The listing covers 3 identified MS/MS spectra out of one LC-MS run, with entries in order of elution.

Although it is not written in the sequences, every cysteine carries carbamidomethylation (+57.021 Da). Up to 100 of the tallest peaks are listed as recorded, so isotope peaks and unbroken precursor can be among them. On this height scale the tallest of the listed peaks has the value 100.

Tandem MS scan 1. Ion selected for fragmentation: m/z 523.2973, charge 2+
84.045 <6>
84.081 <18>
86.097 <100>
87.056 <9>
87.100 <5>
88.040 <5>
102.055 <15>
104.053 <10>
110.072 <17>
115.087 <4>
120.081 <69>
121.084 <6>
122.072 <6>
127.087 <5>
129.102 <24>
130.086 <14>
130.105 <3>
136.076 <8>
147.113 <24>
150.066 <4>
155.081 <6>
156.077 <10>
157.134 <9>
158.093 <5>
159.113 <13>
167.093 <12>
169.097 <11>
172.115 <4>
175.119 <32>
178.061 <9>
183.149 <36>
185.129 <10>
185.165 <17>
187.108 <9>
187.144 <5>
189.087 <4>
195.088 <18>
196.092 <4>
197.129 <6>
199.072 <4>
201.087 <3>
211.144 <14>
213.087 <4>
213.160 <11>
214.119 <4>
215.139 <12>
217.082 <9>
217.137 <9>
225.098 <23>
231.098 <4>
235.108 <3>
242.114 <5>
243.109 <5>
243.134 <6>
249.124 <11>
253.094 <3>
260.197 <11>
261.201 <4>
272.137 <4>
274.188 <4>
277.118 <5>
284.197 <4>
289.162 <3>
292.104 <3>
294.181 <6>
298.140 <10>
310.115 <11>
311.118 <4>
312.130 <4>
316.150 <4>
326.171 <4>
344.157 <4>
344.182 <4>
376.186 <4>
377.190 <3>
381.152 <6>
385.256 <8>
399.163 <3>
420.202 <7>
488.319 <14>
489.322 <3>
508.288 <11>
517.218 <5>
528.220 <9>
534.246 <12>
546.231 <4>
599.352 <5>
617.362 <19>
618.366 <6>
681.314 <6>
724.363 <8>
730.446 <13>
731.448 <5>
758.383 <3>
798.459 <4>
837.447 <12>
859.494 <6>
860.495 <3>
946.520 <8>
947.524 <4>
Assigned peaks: 175.119 is y1 +R, 274.188 is y2 +V, 488.319 is y4 +TL, 617.362 is y5 +E, 730.446 is y6 +I, 859.494 is y7 +E, 946.520 is y8 +S, 187.108 is b2 +VS, 316.150 is b3 +E, 158.093 is y1-NH3, 599.352 is y5-H2O, 169.097 is b2-H2O, 298.140 is b3-H2O, 159.113 is a2, 326.171 is int IET-H2O, 344.182 is int IET, 84.045 is imm. E-H2O, 86.097 is imm. L/I, 102.055 is imm. E, 87.100 is imm. L/I 13C, 489.322 is y4 13C, 618.366 is y5 13C, 731.448 is y6 13C, 860.495 is y7 13C, 947.524 is y8 13C
Top candidate: VSEIETLVR (confidence 99%)
Calculated monoisotopic mass: 1044.5815 Da | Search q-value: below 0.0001

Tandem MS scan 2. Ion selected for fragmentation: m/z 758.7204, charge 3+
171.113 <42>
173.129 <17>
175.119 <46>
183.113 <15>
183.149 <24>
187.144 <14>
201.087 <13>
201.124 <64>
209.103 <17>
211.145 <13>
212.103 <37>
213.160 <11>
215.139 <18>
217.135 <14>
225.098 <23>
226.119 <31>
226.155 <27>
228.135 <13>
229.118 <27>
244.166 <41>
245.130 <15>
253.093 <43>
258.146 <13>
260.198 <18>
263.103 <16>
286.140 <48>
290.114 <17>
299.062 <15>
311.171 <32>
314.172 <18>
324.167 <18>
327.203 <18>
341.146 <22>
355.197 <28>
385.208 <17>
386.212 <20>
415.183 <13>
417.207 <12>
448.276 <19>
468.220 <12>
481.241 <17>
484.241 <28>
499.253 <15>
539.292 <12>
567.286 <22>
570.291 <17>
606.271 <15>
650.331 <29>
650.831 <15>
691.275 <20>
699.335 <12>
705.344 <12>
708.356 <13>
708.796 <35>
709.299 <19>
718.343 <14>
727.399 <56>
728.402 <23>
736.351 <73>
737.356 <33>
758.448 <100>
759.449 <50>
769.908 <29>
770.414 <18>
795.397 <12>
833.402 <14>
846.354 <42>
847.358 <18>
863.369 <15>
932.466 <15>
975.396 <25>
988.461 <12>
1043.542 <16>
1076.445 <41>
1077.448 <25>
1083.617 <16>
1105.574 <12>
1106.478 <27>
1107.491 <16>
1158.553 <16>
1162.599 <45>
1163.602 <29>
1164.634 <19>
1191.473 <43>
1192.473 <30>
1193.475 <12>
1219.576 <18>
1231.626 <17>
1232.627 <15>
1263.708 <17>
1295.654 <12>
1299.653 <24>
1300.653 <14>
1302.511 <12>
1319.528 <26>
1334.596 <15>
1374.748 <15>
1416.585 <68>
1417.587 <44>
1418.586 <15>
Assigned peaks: 244.166 is y2 +PK, 727.399 is y6, 1231.626 is y10, 769.908 is y13++ +PPL, 736.351 is b6, 833.402 is b7 +P, 417.207 is b7++, 1043.542 is b9 +PL, 226.155 is y2-H2O, 355.197 is y3-H2O, 484.241 is y4-H2O, 718.343 is b6-H2O, 708.356 is a6, 728.402 is y6 13C, 737.356 is b6 13C, 770.414 is y13++ 13C, 1232.627 is y10 13C
Top candidate: KYDDTLPPLFDELPKEEPK (confidence 90%)
Calculated monoisotopic mass: 2273.1467 Da | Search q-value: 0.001

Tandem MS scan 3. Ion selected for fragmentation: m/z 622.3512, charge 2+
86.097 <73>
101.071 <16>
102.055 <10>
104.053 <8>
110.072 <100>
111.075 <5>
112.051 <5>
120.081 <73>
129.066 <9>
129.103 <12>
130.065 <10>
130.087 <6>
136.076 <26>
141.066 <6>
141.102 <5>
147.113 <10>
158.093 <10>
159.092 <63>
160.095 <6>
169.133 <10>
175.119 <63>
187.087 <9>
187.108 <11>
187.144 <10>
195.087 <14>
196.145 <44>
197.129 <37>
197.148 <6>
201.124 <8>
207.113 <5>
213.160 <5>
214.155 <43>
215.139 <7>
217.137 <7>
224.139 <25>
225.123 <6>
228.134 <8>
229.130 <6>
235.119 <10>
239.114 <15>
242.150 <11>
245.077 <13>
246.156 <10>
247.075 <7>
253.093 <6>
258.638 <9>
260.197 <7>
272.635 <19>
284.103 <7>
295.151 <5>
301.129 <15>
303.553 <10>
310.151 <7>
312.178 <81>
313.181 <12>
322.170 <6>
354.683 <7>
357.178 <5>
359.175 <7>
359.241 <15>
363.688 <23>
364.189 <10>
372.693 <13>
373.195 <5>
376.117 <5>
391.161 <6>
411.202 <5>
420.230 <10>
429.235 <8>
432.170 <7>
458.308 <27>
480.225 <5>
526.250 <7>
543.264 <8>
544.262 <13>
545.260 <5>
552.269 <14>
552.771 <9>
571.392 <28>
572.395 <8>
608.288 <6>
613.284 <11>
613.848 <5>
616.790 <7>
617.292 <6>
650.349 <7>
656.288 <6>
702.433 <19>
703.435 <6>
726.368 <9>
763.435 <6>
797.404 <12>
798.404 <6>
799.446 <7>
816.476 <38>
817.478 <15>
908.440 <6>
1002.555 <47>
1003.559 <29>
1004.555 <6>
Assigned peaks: 175.119 is y1 +R, 246.156 is y2 +A, 359.241 is y3 +L, 458.308 is y4 +V, 571.392 is y5 +L, 702.433 is y6 +M, 816.476 is y7 +N, 1002.555 is y8 +W, 242.150 is b2 +QL, 158.093 is y1-NH3, 229.130 is y2-NH3, 799.446 is y7-NH3, 224.139 is b2-H2O, 225.123 is b2-NH3, 411.202 is b3-NH3, 656.288 is b5-NH3, 101.071 is a1, 214.155 is a2, 359.175 is int NML, 432.170 is int WNM, 86.097 is imm. L/I, 104.053 is imm. M, 159.092 is imm. W, 160.095 is imm. W 13C, 572.395 is y5 13C, 703.435 is y6 13C, 817.478 is y7 13C, 1003.559 is y8 13C, 1004.555 is y8 13C2
Top candidate: QLWNMLVLAR (confidence 99%)
Calculated monoisotopic mass: 1242.6907 Da | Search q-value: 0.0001
Looks chimeric with: HTAPHVTLMDEIDVQALWDHR/4 at m/z 621.81, with 239.114 is b2, 310.151 is b3, 312.178 is y2, 544.262 is b5, 613.284 is y4, 726.368 is y5, 797.404 is y6

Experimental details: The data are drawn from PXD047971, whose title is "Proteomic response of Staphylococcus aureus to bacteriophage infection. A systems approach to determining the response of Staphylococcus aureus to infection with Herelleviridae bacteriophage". The sample under study is from Staphylococcus aureus. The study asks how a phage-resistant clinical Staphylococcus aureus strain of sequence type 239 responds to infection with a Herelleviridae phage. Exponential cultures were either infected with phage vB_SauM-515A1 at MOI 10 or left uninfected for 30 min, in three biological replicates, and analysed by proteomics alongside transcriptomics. Sample conditions: strain: SA191REV (sequence type 239); material: cells; medium: LB. The enzyme used for digestion was trypsin. Data acquired on Q Exactive HF.